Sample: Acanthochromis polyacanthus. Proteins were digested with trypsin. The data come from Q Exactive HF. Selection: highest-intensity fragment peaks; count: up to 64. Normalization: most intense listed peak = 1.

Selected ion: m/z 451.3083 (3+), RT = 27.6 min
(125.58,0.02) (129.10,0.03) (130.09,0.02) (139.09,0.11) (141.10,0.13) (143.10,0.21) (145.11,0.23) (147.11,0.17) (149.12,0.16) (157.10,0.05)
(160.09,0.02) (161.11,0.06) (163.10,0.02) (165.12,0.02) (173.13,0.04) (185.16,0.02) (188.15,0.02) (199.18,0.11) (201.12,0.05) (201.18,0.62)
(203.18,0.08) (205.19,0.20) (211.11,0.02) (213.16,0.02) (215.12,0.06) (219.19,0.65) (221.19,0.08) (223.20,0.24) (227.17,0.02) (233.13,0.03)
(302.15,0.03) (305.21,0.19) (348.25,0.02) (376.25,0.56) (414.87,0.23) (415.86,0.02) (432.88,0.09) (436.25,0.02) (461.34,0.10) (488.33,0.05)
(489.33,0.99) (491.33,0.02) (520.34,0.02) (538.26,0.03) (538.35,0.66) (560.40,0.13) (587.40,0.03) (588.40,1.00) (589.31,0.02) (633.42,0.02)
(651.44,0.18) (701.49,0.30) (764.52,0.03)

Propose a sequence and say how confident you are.
- [iTRAQ8plex]-ALVILSK[iTRAQ8plex]	0.99

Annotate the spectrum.
ion	m/z
int. LS-CO	173.13
int. LV-CO	185.16
int. IL-CO	199.18
int. LS	201.12
int. LV	213.16
int. IL	227.17
cleaved tag	305.21
a(1)	348.25
b(1)	376.25
a(2)	461.34
b(2)	489.33
y(2)-H2O	520.34
y(2)	538.35
a(3)	560.40
b(3)	588.40
y(3)-H2O	633.42
y(3)	651.44
b(4)	701.49
y(4)	764.52

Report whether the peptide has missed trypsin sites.
No site was missed.

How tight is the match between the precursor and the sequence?
The theoretical m/z is 451.3093, which gives an error of -2.2 ppm.